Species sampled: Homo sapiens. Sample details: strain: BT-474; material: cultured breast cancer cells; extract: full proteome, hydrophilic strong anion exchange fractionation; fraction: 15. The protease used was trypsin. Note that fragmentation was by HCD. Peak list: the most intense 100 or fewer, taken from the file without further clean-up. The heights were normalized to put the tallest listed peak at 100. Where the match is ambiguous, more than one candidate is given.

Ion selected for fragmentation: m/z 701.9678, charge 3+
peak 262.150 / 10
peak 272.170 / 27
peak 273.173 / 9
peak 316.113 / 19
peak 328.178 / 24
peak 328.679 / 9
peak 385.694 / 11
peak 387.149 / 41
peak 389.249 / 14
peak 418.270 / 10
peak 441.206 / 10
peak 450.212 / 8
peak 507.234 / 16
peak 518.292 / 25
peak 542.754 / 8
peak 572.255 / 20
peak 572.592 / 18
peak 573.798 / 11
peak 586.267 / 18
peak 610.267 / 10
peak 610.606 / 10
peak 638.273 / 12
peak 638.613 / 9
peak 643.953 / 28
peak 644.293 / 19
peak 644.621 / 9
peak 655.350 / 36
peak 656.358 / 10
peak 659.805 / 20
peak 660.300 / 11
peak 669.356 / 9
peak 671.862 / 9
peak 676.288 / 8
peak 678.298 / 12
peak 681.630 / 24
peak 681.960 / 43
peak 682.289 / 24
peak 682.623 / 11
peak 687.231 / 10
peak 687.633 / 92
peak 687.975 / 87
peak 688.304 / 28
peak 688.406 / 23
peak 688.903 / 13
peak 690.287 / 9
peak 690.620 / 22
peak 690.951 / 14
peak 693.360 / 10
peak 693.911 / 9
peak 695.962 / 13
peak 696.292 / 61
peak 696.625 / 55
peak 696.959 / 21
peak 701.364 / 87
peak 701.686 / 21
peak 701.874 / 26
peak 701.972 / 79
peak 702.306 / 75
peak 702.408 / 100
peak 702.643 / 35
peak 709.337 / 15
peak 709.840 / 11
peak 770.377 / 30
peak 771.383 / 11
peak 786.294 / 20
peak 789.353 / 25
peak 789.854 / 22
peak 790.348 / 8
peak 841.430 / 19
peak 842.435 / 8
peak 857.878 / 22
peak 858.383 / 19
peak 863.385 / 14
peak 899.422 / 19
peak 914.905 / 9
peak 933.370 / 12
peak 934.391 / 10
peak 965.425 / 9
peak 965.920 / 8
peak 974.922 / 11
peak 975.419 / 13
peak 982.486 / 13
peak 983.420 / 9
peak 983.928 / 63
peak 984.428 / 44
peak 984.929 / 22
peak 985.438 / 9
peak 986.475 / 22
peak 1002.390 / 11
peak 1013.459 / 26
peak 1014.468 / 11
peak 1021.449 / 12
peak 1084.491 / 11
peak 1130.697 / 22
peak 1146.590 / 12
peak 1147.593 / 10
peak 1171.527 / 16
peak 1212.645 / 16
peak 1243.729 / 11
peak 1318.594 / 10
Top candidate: [+43.0058]-MTNHC[+57.0215]VFSANEDHETIR
ID confidence: near certain
Error: -3.9 ppm
Explained intensity: 46%
Backbone bonds with an ion: 14 of 16
Source protein: eIF5-mimic protein 1 (BZW2, Q9Y6E2)
Location: 93-109
Protein's organism: Homo sapiens
Precursor neutral mass: 2102.882 Da
Order taken from the database: T15-R17
Labelled peaks:
m/z 389.25: y3
m/z 518.29: y4
m/z 655.35: y5
m/z 328.18: y5^2+
m/z 770.38: y6
m/z 385.69: y6^2+
m/z 899.42: y7
m/z 450.21: y7^2+
m/z 1013.46: y8
m/z 507.23: y8^2+
m/z 1084.49: y9
m/z 542.75: y9^2+
m/z 1171.53: y10
m/z 586.27: y10^2+
m/z 1318.59: y11
m/z 659.81: y11^2+
m/z 709.34: y12^2+
m/z 789.35: y13^2+
m/z 857.88: y14^2+
m/z 572.26: y14^3+
m/z 914.91: y15^2+
m/z 610.27: y15^3+
m/z 965.43: y16^2+
m/z 643.95: y16^3+
m/z 687.23: b5
m/z 786.29: b6
m/z 933.37: b7
m/z 441.21: y7-H2O^2+
m/z 1002.39: b8-H2O
m/z 695.96: p-H2O^3+
m/z 696.29: p-NH3^3+
m/z 701.97: p^3+
m/z 328.68: y5^2+ M+1
m/z 572.59: y14^3+ M+1
m/z 610.61: y15^3+ M+1
m/z 644.29: y16^3+ M+1
m/z 656.36: y5 M+1
m/z 660.30: y11^2+ M+1
m/z 696.63: p-NH3^3+ M+1
m/z 696.96: p-NH3^3+ M+2
m/z 702.31: p^3+ M+1
m/z 702.64: p^3+ M+2
m/z 709.84: y12^2+ M+1
m/z 771.38: y6 M+1
m/z 789.85: y13^2+ M+1
m/z 858.38: y14^2+ M+1
m/z 965.92: y16^2+ M+1
m/z 1014.47: y8 M+1